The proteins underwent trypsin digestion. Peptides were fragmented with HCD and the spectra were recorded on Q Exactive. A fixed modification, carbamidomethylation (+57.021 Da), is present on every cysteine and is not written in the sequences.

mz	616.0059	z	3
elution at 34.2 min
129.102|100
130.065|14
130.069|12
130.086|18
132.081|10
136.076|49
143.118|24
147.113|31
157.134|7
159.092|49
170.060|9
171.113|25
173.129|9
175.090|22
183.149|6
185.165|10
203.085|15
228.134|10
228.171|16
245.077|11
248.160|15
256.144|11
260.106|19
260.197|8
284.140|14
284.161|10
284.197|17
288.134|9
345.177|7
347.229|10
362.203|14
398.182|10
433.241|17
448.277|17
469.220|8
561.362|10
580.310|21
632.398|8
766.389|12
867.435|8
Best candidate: LGIVKPWNATWFANTK - very strong, 99%
Modifications: none; Molecular formula: C89H132N22O21; Matched intensity: 55%; Measured neutral mass: 1844.996 Da; Residues the ladder does not order: L1-G2, V4-A9
Identified fragments: 147.113: y1 | 248.160: y2 | 362.203: y3 | 433.241: y4 | 580.310: y5 | 766.389: y6 | 867.435: y7 | 171.113: b2 | 284.197: b3 | 129.102: y1-18 | 130.086: y1-17 | 345.177: y3-17 | 143.118: a2 | 398.182: internal PWN | 469.220: internal PWNA | 159.092: imm. W